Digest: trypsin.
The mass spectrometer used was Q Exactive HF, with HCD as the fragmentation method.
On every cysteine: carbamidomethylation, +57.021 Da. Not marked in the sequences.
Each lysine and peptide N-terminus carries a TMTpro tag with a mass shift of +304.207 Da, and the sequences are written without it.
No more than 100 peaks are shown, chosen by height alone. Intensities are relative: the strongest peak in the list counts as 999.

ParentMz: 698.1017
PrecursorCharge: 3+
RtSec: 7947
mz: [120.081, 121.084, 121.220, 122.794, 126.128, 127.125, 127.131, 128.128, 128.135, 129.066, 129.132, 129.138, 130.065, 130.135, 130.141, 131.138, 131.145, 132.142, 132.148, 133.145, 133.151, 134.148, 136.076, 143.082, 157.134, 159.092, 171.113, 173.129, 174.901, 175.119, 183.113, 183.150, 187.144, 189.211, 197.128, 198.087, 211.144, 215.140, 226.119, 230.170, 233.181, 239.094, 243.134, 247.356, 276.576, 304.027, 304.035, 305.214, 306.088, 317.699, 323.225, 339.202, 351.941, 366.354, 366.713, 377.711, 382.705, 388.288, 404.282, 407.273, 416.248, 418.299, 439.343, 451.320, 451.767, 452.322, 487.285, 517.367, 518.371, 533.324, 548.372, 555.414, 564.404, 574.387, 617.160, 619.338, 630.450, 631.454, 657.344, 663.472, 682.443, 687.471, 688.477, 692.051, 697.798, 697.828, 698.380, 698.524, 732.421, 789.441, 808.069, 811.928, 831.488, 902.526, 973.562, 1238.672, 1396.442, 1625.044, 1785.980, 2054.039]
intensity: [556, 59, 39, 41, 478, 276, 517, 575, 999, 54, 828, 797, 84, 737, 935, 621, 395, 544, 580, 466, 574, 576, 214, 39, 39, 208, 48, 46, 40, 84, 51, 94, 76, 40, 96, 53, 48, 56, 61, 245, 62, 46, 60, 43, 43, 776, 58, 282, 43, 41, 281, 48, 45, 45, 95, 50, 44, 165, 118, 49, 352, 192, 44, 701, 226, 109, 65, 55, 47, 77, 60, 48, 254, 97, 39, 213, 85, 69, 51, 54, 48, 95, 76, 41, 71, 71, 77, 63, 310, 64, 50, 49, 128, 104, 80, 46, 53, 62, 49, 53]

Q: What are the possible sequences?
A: QADIVAALTLEVLK, 99%

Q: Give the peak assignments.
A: y1+ +K (451.320) | y2+ +L (564.404) | y3+ +V (663.472) | b3+ +QAD (619.338) | b4+ +I (732.421) | b5+ +V (831.488) | b6+ +A (902.526) | b7+ +A (973.562) | b2-NH3+ (487.285) | intact tag (305.214) | reporter (126.128) | reporter (127.125) | reporter (127.131) | reporter (128.128) | reporter (128.135) | reporter (129.132) | reporter (129.138) | reporter (130.135) | reporter (130.141) | reporter (131.138) | reporter (131.145) | reporter (132.142) | reporter (132.148) | reporter (133.145) | reporter (133.151) | reporter (134.148) | y1+ isotope (452.322)

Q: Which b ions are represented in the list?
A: b3, b4, b5, b6 and b7.

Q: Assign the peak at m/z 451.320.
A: The annotation at m/z 451.320 is y1+, which stands for the last residue (K), charge 1+.

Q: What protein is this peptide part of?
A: Histidine ammonia-lyase (Hal, P21213), residues 329 to 342.

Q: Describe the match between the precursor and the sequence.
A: Calculation gives m/z 698.1006, hence an error of +1.5 ppm.